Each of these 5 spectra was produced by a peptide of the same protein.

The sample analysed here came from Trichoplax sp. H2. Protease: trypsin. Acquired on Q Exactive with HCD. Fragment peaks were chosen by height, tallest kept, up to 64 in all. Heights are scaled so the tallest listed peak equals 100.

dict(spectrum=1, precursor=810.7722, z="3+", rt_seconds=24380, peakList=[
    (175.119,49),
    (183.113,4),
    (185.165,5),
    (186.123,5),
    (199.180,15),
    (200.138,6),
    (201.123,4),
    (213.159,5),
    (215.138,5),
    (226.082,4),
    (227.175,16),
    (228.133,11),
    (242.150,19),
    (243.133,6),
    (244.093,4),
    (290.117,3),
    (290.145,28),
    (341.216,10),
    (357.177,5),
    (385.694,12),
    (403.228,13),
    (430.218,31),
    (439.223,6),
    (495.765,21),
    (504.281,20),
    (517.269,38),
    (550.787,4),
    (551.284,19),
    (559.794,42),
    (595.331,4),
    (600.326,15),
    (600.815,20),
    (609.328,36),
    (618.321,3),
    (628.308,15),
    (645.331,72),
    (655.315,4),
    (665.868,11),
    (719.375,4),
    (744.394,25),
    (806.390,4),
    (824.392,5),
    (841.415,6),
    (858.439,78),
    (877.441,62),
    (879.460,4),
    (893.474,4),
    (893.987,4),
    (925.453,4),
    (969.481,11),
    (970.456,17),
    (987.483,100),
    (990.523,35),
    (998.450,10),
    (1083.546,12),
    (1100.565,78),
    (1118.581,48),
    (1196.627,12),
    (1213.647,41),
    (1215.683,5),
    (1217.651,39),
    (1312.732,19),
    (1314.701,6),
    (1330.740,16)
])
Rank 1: KFEVNTSAIQVLIENVQNLDR
Est. probability: 99%
Fragment ions: y1 = 175.119, y2 = 290.145, y3 = 403.228, y4 = 517.269, y5 = 645.331, y6 = 744.394, y7 = 858.439, y8 = 987.483, y9 = 1100.565, y9^2+ = 550.787, y10 = 1213.647, y11 = 1312.732, b4 = 504.281, b5 = 618.321, b6 = 719.375, b7 = 806.390, b8 = 877.441, b8^2+ = 439.223, b9 = 990.523, b9^2+ = 495.765, b10 = 1118.581, b10^2+ = 559.794, b11 = 1217.651, b11^2+ = 609.328, b12 = 1330.740, b12^2+ = 665.868, y5-NH3 = 628.308, y7-NH3 = 841.415, y8-H2O = 969.481, y8-NH3 = 970.456, y9-NH3 = 1083.546, y10-NH3 = 1196.627, b8-H2O^2+ = 430.218, b10-NH3^2+ = 551.284, b11-NH3^2+ = 600.815, internal VL-CO = 185.165, internal LI-CO = 199.180, internal QV-CO = 200.138, internal VL = 213.159, internal IE-CO = 215.138, internal EN-H2O = 226.082, internal LI = 227.175, internal QV = 228.133, internal IQ = 242.150, internal IE = 243.133, internal EN = 244.093, internal IQV = 341.216, internal IEN = 357.177

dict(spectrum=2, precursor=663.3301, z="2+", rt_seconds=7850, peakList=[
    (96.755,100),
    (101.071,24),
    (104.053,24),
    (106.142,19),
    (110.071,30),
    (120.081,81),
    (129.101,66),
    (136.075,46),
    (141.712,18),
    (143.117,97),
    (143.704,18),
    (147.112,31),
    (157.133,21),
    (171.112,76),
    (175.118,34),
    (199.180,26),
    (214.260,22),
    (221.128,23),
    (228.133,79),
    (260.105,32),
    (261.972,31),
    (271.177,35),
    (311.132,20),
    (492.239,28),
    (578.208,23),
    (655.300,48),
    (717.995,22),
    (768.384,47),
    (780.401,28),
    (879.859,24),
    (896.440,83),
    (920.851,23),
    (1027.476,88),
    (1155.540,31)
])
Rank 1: VAGAMQLYSTER
Est. probability: 99%
Fragment ions: y1 = 175.118, y4 = 492.239, y5 = 655.300, y6 = 768.384, y7 = 896.440, y8 = 1027.476, y10 = 1155.540, b2 = 171.112, b3 = 228.133, a2 = 143.117, internal MQ = 260.105, imm Q = 101.071, imm M = 104.053, imm Y = 136.075

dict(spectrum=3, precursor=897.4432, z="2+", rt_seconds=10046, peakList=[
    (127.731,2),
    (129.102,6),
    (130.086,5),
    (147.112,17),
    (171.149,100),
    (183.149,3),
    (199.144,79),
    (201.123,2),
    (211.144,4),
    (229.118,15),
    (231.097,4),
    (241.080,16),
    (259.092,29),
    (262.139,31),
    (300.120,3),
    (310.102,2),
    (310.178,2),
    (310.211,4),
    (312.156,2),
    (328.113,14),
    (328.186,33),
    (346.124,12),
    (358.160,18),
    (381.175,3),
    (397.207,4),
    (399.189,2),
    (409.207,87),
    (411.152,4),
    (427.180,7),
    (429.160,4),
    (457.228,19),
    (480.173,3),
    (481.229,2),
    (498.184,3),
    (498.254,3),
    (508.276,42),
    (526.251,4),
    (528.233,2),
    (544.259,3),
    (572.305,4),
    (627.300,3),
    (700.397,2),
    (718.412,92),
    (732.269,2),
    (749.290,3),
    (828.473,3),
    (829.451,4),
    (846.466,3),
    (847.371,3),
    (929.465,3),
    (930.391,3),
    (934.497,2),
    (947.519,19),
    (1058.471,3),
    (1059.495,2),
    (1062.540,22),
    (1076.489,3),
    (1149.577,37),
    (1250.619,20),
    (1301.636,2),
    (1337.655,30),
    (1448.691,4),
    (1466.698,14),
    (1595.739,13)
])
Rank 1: VVEESTSDTQPIVFDK
Est. probability: 99%
Fragment ions: y1 = 147.112, y2 = 262.139, y3 = 409.207, y4 = 508.276, y6 = 718.412, y7 = 846.466, y8 = 947.519, y9 = 1062.540, y10 = 1149.577, y11 = 1250.619, y12 = 1337.655, y13 = 1466.698, y14 = 1595.739, b2 = 199.144, b3 = 328.186, b4 = 457.228, b5 = 544.259, b8 = 847.371, y1-H2O = 129.102, y1-NH3 = 130.086, y6-H2O = 700.397, y7-NH3 = 829.451, y13-H2O = 1448.691, b3-H2O = 310.178, b5-H2O = 526.251, b6-H2O = 627.300, b10-H2O = 1058.471, a2 = 171.149, internal PI-CO = 183.149, internal VE-CO = 201.123, internal PI = 211.144, internal VE = 229.118, internal EE-CO = 231.097, internal EE-H2O = 241.080, internal EE = 259.092, internal PIV = 310.211, internal EES-H2O = 328.113, internal EES = 346.124, internal VEE = 358.160, internal PIVFD = 572.305

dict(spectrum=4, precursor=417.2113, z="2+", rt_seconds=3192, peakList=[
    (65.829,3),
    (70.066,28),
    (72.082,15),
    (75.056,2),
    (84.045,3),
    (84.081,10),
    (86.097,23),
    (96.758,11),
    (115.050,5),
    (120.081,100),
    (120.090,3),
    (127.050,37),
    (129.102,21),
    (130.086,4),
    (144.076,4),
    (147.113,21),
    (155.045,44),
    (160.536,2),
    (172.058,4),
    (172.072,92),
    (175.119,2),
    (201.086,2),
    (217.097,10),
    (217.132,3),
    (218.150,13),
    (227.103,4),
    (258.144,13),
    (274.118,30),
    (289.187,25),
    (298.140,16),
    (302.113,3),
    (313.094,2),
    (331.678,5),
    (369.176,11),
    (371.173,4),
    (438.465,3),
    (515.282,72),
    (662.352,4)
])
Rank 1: GNFPEAAK
Est. probability: 99%
Fragment ions: y1 = 147.113, y2 = 218.150, y3 = 289.187, y5 = 515.282, y5^2+ = 258.144, y6 = 662.352, y6^2+ = 331.678, b2 = 172.072, y1-H2O = 129.102, y1-NH3 = 130.086, b2-NH3 = 155.045, b3-NH3 = 302.113, a2 = 144.076, internal EA = 201.086, internal PE = 227.103, internal PEA = 298.140, internal PEAA = 369.176, imm P = 70.066, imm E-H2O = 84.045, imm K-NH3 = 84.081, imm F = 120.081

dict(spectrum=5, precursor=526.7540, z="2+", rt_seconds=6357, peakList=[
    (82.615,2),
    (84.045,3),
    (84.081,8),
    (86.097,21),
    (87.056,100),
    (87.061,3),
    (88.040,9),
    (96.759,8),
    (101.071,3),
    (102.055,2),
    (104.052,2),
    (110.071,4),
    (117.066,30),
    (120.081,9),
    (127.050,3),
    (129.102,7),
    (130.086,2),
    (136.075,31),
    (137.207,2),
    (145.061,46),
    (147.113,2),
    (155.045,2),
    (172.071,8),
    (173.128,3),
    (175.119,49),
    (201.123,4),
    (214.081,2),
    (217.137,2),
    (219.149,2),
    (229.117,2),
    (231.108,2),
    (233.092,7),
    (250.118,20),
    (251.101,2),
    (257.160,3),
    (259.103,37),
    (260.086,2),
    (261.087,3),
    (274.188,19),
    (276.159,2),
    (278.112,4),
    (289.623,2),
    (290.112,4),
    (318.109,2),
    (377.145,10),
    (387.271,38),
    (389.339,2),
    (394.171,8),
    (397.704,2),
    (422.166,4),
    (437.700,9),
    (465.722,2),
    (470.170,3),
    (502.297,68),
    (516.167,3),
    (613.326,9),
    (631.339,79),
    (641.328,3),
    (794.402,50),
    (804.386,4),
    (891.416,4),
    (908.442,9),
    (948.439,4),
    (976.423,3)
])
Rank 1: SGNYEDLVR
Est. probability: 99%
Fragment ions: y1 = 175.119, y2 = 274.188, y3 = 387.271, y4 = 502.297, y5 = 631.339, y6 = 794.402, y6^2+ = 397.704, y7 = 908.442, b2 = 145.061, b3 = 259.103, b4 = 422.166, y2-NH3 = 257.160, y5-H2O = 613.326, y7-NH3 = 891.416, y8-NH3 = 948.439, b2-H2O = 127.050, a2 = 117.066, a3 = 231.108, a4 = 394.171, internal GN = 172.071, internal DL-CO = 201.123, internal DL = 229.117, internal NY-CO = 250.118, internal NY = 278.112, imm E-H2O = 84.045, imm L/I = 86.097, imm N = 87.056, imm D = 88.040, imm E = 102.055, imm Y = 136.075

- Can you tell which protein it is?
  Clathrin heavy chain (TRIADDRAFT_51044, B3SAN9, Trichoplax adhaerens).